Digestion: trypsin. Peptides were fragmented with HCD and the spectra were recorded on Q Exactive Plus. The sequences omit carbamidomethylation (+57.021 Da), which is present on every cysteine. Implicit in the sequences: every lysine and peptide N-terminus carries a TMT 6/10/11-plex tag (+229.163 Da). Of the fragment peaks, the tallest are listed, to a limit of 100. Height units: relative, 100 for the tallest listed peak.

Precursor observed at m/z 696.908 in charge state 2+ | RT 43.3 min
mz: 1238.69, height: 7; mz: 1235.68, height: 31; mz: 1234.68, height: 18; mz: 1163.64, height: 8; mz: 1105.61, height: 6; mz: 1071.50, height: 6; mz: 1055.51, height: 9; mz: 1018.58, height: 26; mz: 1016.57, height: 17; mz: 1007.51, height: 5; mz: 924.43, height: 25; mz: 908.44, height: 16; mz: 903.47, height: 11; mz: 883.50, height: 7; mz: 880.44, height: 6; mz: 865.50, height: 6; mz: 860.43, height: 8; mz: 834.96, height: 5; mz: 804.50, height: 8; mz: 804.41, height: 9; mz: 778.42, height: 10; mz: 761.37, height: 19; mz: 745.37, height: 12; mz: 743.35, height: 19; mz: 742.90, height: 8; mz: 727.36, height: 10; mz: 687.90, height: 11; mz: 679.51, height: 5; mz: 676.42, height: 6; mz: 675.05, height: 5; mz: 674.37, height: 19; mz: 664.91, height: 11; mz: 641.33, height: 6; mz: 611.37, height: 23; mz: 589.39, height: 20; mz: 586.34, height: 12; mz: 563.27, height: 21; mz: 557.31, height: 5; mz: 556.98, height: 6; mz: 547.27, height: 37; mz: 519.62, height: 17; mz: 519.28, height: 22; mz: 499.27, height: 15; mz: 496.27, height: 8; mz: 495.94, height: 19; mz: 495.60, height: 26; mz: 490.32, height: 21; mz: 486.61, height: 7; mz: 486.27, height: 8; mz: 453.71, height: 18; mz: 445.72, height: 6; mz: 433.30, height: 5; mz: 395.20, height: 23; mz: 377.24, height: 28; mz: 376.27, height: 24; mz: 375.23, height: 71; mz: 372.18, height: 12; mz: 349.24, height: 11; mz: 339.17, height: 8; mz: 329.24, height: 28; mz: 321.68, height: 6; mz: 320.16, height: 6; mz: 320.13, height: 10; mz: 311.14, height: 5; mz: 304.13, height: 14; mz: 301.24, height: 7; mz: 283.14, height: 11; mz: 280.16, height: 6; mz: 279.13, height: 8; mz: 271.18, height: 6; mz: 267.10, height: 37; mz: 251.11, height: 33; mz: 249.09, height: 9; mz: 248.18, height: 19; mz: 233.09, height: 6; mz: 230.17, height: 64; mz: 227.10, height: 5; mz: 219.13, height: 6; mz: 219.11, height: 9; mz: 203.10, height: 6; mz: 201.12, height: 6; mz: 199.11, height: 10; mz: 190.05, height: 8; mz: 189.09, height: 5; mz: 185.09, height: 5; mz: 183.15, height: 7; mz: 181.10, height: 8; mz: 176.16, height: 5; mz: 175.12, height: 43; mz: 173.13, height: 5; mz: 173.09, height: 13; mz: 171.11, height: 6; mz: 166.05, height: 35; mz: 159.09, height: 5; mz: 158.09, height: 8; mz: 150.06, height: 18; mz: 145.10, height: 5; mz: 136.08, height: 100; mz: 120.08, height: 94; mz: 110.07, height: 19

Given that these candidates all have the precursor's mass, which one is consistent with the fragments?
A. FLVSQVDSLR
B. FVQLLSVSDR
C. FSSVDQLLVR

A, which is FLVSQVDSLR. Matches (b and y ions) = 9 for A, 4 for B and 3 for C.

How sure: firm, 99%
Labelled peaks: {"120.08": "immonium F", "158.09": "y1-NH3", "175.12": "y1", "230.17": "cleaved tag", "271.18": "y2-NH3", "349.24": "a1", "375.23": "y3", "377.24": "b1", "490.32": "b2", "589.39": "b3", "676.42": "b4", "687.90": "precursor-H2O++", "1016.57": "y9", "1018.58": "b7", "1105.61": "b8"}